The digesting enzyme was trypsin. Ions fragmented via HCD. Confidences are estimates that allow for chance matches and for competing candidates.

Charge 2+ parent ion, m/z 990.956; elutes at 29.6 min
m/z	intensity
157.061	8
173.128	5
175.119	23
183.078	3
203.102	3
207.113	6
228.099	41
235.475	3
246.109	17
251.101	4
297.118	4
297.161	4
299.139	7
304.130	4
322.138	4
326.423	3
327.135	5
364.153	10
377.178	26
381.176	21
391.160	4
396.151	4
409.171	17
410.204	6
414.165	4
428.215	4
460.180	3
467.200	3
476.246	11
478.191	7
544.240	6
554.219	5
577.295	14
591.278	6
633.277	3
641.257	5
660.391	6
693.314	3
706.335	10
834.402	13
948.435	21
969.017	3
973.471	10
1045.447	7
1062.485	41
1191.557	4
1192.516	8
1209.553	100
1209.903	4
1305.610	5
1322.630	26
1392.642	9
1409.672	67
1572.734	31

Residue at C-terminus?
R (arginine).

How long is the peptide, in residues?
The peptide has 17 residues.

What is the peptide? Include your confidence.
SSAYYSIFNNQETVSDR
ID confidence: confident

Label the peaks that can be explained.
157.06 = b2-H2O | 175.12 = y1 | 228.10 = b3-H2O | 246.11 = b3 | 251.10 = int. YS | 299.14 = int. YY-CO | 304.13 = int. SAY-H2O | 322.14 = int. SAY | 327.14 = int. YY | 377.18 = y3 | 381.18 = a4 | 391.16 = b4-H2O | 409.17 = b4 | 414.17 = int. YYS | 476.25 = y4 | 554.22 = b5-H2O | 577.30 = y5 | 641.26 = b6-H2O | 706.34 = y6 | 834.40 = y7 | 948.44 = y8 | 1045.45 = y9-NH3 | 1062.49 = y9 | 1192.52 = y10-NH3 | 1209.55 = y10 | 1305.61 = y11-NH3 | 1322.63 = y11 | 1392.64 = y12-NH3 | 1409.67 = y12 | 1572.73 = y13

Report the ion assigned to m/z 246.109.
Ion: b3. m/z: 246.109. Corresponds to the first 3 residues (SSA), charge 1+.

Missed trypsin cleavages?
Missed cleavages: none.

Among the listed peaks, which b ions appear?
b3 and b4.